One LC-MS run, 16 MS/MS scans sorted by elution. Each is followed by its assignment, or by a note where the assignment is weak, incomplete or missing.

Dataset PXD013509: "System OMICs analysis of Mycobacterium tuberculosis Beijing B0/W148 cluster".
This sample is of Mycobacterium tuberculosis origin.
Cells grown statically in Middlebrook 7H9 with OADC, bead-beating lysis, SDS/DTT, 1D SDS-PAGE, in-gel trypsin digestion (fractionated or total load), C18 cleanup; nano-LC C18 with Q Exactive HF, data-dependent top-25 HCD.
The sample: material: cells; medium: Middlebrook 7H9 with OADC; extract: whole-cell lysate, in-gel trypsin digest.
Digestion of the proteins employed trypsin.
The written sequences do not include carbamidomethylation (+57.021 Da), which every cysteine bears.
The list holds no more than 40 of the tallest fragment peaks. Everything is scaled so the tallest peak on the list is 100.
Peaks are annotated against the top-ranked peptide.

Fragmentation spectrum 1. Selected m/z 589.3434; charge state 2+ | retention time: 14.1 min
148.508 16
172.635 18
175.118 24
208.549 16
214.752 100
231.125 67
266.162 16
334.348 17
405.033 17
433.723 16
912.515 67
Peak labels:
175.118	y1
266.162	b2
912.515	y10
Best hit: KHPATIGGGIAR (confidence 0.60)

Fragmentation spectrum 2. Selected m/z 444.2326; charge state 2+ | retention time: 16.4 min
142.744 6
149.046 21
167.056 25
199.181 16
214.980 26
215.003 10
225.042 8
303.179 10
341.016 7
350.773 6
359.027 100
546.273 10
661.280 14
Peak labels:
199.181	a2
303.179	y3
546.273	y6
661.280	y7
Best hit: LIDGADAGR (confidence 0.90)
Modifications: none
Mass error: -0.2 ppm

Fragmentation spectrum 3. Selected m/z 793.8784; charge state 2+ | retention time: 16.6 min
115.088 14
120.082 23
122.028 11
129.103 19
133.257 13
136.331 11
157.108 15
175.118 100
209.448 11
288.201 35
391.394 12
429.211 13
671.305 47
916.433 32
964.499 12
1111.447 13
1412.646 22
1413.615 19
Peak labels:
157.108	y1-H2O
175.118	y1
429.211	y4-NH3
671.305	b6
916.433	y9
1412.646	b14
1413.615	y14-NH3
Best hit: RQEAADEAAAQVGDR (confidence 0.60)

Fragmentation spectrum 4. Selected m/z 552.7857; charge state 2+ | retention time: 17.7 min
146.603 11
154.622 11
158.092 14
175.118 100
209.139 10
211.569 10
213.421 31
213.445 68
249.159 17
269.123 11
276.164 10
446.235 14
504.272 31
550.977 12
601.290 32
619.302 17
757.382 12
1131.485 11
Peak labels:
158.092	y1-NH3
175.118	y1
504.272	y4
601.290	b5
619.302	y5
Best hit: TDRLDVTER (confidence 0.90)
Modifications: none
Mass error: -0.2 ppm

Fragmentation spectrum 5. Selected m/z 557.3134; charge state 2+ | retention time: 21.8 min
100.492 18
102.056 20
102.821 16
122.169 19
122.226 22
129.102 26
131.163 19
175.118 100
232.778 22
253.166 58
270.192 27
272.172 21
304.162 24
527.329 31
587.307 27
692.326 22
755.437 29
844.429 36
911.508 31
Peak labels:
102.056	Imm-E
175.118	y1
253.166	b2-NH3
270.192	b2
527.329	y5
587.307	b5
844.429	y8
Best hit: LREGMPVGVR (confidence 0.90)
Modifications: none
Mass error: -0.2 ppm

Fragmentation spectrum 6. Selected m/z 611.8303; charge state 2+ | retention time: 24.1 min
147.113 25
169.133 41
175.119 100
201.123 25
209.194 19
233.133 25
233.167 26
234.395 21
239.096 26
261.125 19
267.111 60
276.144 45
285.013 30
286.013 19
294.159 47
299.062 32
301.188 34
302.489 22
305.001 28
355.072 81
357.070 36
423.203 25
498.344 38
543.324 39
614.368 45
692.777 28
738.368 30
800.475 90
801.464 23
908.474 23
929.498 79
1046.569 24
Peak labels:
175.119	y1
276.144	b3-H2O
294.159	b3
423.203	b4
543.324	y5
614.368	y6
800.475	y8
929.498	y9
Best hit: GVHESVAPSALR (confidence 0.90)
Modifications: none
Mass error: -0.4 ppm

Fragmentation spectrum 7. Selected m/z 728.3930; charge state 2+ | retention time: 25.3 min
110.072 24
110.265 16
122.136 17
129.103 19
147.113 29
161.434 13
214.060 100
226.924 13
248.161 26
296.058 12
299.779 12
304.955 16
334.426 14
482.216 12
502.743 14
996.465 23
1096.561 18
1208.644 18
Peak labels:
129.103	y1-H2O
147.113	y1
248.161	y2
996.465	b9
1208.644	b11
Best hit: DEVRPEAAQVLTK (confidence 0.90)
Modifications: none
Mass error: -1.0 ppm

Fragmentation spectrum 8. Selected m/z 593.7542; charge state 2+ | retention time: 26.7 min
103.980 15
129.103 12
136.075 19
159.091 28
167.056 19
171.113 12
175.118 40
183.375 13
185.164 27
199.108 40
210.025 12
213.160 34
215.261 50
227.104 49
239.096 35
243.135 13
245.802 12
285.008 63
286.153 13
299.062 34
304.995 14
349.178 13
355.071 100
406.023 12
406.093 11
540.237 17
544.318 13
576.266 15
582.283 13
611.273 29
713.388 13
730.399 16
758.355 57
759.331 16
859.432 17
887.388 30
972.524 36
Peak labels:
136.075	Imm-Y
175.118	y1
540.237	y4
611.273	y5
758.355	y6
887.388	y7
Best hit: SDPEFAYSDR (confidence 0.99)
Modifications: none
Mass error: +0.0 ppm

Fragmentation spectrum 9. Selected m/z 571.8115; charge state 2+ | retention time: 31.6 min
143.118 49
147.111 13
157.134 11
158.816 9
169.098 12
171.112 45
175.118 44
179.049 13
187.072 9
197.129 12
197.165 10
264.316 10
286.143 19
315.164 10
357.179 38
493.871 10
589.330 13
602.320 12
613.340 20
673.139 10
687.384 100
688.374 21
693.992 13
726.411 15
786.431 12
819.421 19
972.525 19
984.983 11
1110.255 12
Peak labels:
143.118	a2
171.112	b2
175.118	y1
187.072	internal AD
197.129	internal VP
286.143	internal VAD
357.179	b4
687.384	y7
972.525	y10
Best hit: AVADVPGTSAVR (confidence 0.90)
Modifications: none
Mass error: -0.6 ppm

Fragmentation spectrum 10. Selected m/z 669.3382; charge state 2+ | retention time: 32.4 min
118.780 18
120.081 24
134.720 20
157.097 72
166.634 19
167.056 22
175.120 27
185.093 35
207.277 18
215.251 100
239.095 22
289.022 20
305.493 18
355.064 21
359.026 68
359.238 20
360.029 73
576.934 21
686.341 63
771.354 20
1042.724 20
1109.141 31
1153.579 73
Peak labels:
157.097	a2
175.120	y1
185.093	b2
359.238	y3
686.341	y6
1153.579	y10
Best hit: SPPEQLPDDIAR (confidence 0.90)
Modifications: none
Mass error: -0.3 ppm

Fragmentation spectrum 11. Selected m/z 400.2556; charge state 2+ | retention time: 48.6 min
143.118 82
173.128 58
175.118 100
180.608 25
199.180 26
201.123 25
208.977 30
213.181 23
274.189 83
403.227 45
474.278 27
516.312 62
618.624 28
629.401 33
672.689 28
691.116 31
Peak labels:
143.118	a2
175.118	y1
274.189	y2
403.227	y3
516.312	y4
629.401	y5
Best hit: GLIIEVR (confidence 0.99)
Modifications: none
Mass error: +0.4 ppm

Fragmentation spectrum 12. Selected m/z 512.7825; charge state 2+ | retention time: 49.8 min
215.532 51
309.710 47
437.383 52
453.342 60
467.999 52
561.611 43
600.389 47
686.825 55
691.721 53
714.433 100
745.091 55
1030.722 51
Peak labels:
600.389	y6
714.433	y7
Best hit: FYNALGAIR (confidence 0.90)
Modifications: none
Mass error: +0.3 ppm

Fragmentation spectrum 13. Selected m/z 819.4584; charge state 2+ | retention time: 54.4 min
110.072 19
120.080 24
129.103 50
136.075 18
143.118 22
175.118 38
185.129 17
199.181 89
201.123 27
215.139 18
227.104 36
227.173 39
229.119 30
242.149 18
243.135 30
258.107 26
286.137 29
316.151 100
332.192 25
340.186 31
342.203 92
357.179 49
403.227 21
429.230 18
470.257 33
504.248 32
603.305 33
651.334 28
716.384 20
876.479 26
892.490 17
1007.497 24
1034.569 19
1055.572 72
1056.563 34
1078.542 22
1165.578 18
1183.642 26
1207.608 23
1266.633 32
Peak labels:
129.103	y1-H2O
199.181	a2
227.173	b2
242.149	internal LGA
286.137	internal DLG
340.186	internal PEI
342.203	b3
357.179	internal DLGA
504.248	y4
603.305	y5
716.384	y6
1055.572	y9
1183.642	y11
Best hit: LIDLGAPEIIVNNEK (confidence 0.99)
Modifications: none
Mass error: -0.8 ppm

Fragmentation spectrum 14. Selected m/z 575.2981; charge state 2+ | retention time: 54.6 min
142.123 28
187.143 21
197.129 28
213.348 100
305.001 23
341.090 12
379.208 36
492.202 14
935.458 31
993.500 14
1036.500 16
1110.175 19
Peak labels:
187.143	a2
197.129	b2-H2O
379.208	y3
935.458	y8
1036.500	y9
Best hit: LTAEQLDGFR (confidence 0.90)
Modifications: none
Mass error: -0.8 ppm

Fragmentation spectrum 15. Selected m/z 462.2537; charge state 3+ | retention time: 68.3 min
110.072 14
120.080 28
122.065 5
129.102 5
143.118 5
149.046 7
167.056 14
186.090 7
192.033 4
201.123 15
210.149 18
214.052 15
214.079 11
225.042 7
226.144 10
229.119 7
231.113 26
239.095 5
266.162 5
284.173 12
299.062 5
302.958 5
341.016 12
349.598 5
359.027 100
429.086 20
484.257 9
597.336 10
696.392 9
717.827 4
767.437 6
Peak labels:
110.072	Imm-H
120.080	Imm-F
129.102	y1-H2O
266.162	y2-H2O
284.173	y2
484.257	y4
597.336	y5
696.392	y6
767.437	y7
Best hit: EFDLLAVLAEHK (confidence 0.90)
Modifications: none
Mass error: -0.4 ppm

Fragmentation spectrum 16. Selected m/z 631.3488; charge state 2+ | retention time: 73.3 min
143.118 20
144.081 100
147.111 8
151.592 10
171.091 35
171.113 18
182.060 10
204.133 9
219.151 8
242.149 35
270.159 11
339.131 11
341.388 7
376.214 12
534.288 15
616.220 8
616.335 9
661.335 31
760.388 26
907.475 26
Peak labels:
143.118	a2
171.113	b2
242.149	b3
661.335	y6
760.388	y7
907.475	y8
Best hit: GLALFVSGDNLR (confidence 0.90)
Modifications: none
Mass error: +0.3 ppm